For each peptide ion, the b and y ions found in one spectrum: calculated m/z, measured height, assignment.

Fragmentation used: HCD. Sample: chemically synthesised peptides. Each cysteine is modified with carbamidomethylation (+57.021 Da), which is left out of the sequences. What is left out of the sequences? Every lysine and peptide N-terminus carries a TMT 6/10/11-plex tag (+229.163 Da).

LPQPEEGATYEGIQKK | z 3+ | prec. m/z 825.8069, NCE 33
[343.254, 93] [b1]; [367.270, 1] [y2²⁺]
[376.276, 13] [y1]; [431.300, 6] [y3²⁺]
[440.307, 4] [b2]; [487.842, 2] [y4²⁺]
[516.352, 23] [y5²⁺]; [568.366, 26] [b3]
[580.874, 6] [y6²⁺]; [662.405, 7] [y7²⁺]
[712.929, 10] [y8²⁺]; [733.534, 7] [y2]
[748.448, 4] [y9²⁺]; [776.959, 15] [y10²⁺]
[794.461, 5] [b5]; [841.480, 12] [y11²⁺]
[861.592, 11] [y3]; [906.001, 3] [y12²⁺]
[923.504, 6] [b6]; [954.528, 100] [y13²⁺]
[974.676, 3] [y4]; [980.525, 3] [b7]
[1018.557, 2] [y14²⁺]; [1031.698, 16] [y5]
[1050.573, 4] [b15²⁺]; [1051.562, 6] [b8]
[1067.083, 70] [y15²⁺]; [1152.610, 4] [b9]
[1323.804, 6] [y7]; [1424.851, 5] [y8]
[1444.716, 3] [b11]; [1552.910, 3] [y10]
[1908.048, 1] [y13]

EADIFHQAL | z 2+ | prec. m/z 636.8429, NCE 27
[132.102, 2] [y1]; [331.198, 8] [y3]
[468.257, 9] [y4]; [471.748, 30] [b6²⁺]
[535.777, 100] [b7²⁺]; [545.277, 11] [b3]
[571.296, 75] [b8²⁺]; [615.325, 2] [y5]
[658.361, 7] [b4]; [728.409, 3] [y6]
[805.429, 24] [b5]; [914.473, 2] [y8]
[942.488, 16] [b6]

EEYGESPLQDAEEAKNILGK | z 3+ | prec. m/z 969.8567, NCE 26
[433.297, 17] [y2]; [546.381, 17] [y3]
[601.405, 33] [y7²⁺]; [765.966, 100] [y10²⁺]
[773.508, 17] [y5]; [837.383, 17] [b5]
[992.578, 33] [y14²⁺]; [1036.094, 33] [y15²⁺]
[1068.031, 17] [b15²⁺]; [1210.657, 17] [y18²⁺]

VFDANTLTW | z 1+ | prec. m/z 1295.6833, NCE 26
[329.239, 11] [b1]; [476.307, 9] [b2]
[591.334, 62] [b3]; [662.371, 22] [b4]
[776.414, 33] [b5]; [877.462, 59] [b6]
[967.452, 3] [y8]; [990.546, 100] [b7]
[1091.593, 99] [b8]

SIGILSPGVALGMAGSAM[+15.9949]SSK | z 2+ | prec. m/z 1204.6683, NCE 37
[317.202, 54] [b1]; [376.276, 57] [y1]
[430.286, 29] [b2]; [463.308, 26] [y2]
[487.308, 93] [b3]; [550.340, 27] [y3]
[600.392, 100] [b4]; [697.375, 6] [y4]
[713.476, 78] [b5]; [800.508, 67] [b6]
[912.466, 5] [y7]; [954.582, 15] [b8]
[983.503, 4] [y8]; [1053.651, 15] [b9]
[1124.688, 12] [b10]; [1171.565, 7] [y10]
[1237.772, 7] [b11]; [1294.793, 5] [b12]
[1355.686, 4] [y12]; [1425.834, 3] [b13]
[1496.871, 4] [b14]; [1608.829, 3] [y15]

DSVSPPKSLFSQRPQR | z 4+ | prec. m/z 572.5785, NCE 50
[175.119, 73] [y1]; [278.669, 1] [y4²⁺]
[303.178, 6] [y2]; [342.699, 1] [y5²⁺]
[345.197, 52] [b1]; [400.230, 44] [y3]
[432.229, 100] [b2]; [531.298, 70] [b3]
[556.331, 3] [y4]; [557.328, 2] [y12³⁺]
[559.807, 1] [y9²⁺]; [585.350, 8] [b7²⁺]
[618.330, 84] [b4]; [628.866, 7] [b8²⁺]
[684.390, 2] [y5]; [685.408, 3] [b9²⁺]
[715.382, 2] [b5]; [771.422, 2] [y6]
[786.962, 2] [y11²⁺]; [835.489, 2] [y12²⁺]
[918.490, 3] [y7]; [1031.574, 2] [y8]
[1118.607, 3] [y9]

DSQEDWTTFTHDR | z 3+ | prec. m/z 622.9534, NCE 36
[175.119, 27] [y1]; [214.106, 3] [y3²⁺]
[264.630, 3] [y4²⁺]; [290.146, 7] [y2]
[338.164, 5] [y5²⁺]; [345.197, 8] [b1]
[427.205, 11] [y3]; [432.229, 14] [b2]
[528.253, 26] [y4]; [560.288, 27] [b3]
[675.321, 34] [y5]; [689.330, 16] [b4]
[776.369, 48] [y6]; [804.357, 100] [b5]
[877.416, 38] [y7]; [990.437, 9] [b6]
[1063.496, 5] [y8]; [1091.484, 2] [b7]
[1178.522, 2] [y9]

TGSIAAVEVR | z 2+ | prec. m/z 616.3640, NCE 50
[175.119, 100] [y1]; [274.187, 94] [y2]
[331.218, 15] [b1]; [388.239, 16] [b2]
[403.230, 7] [y3]; [475.271, 65] [b3]
[502.298, 4] [y4]; [573.336, 4] [y5]
[588.355, 67] [b4]; [644.373, 6] [y6]
[659.393, 86] [b5]; [730.430, 46] [b6]
[829.498, 5] [b7]; [844.489, 2] [y8]
[901.510, 5] [y9]; [958.541, 3] [b8]

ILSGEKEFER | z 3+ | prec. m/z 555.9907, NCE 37
[175.119, 100] [y1]; [226.119, 2] [y3²⁺]
[304.162, 3] [y2]; [343.254, 49] [b1]
[451.230, 34] [y3]; [456.338, 24] [b2]
[469.269, 23] [y5²⁺]; [543.370, 15] [b3]
[543.850, 41] [b6²⁺]; [562.301, 8] [y7²⁺]
[580.273, 5] [y4]; [600.392, 13] [b4]
[605.817, 31] [y8²⁺]; [608.371, 83] [b7²⁺]
[662.359, 61] [y9²⁺]; [681.905, 34] [b8²⁺]
[729.434, 17] [b5]; [746.427, 72] [b9²⁺]
[1123.594, 6] [y7]; [1210.627, 10] [y8]
[1323.711, 6] [y9]

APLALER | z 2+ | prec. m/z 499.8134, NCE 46
[175.119, 100] [y1]; [301.207, 71] [b1]
[304.162, 9] [y2]; [398.260, 17] [b2]
[417.246, 5] [y3]; [488.283, 12] [y4]
[511.344, 62] [b3]; [582.381, 60] [b4]
[601.367, 7] [y5]; [695.465, 5] [b5]
[698.420, 26] [y6]

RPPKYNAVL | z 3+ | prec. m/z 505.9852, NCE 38
[132.102, 63] [y1]; [193.639, 28] [b1²⁺]
[231.170, 40] [y2]; [386.271, 47] [b1]
[469.321, 12] [b4²⁺]; [565.842, 35] [y8²⁺]
[580.377, 7] [b3]; [607.874, 86] [b6²⁺]
[643.393, 100] [b7²⁺]; [692.927, 23] [b8²⁺]
[1130.677, 12] [y8]

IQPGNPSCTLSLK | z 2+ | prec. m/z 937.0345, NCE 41
[343.254, 97] [b1]; [376.276, 56] [y1]
[471.313, 100] [b2]; [489.360, 25] [y2]
[568.366, 2] [b3]; [576.392, 47] [y3]
[625.387, 10] [b4]; [689.476, 19] [y4]
[739.430, 44] [b5]; [790.524, 14] [y5]
[950.554, 10] [y6]; [1037.586, 6] [y7]
[1083.545, 2] [b8]; [1134.639, 33] [y8]
[1184.593, 3] [b9]; [1248.682, 6] [y9]
[1305.703, 3] [y10]; [1384.709, 6] [b11]
[1402.756, 18] [y11]

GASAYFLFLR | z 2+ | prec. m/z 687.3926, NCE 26
[175.119, 100] [y1]; [287.192, 13] [b1]
[288.203, 6] [y2]; [358.229, 25] [b2]
[435.271, 8] [y3]; [445.261, 12] [b3]
[516.298, 14] [b4]; [544.300, 10] [y9²⁺]
[679.361, 41] [b5]; [695.424, 7] [y5]
[826.430, 53] [b6]; [858.487, 10] [y6]
[929.524, 11] [y7]; [939.514, 74] [b7]
[1016.556, 22] [y8]; [1086.582, 56] [b8]
[1087.594, 42] [y9]; [1199.666, 45] [b9]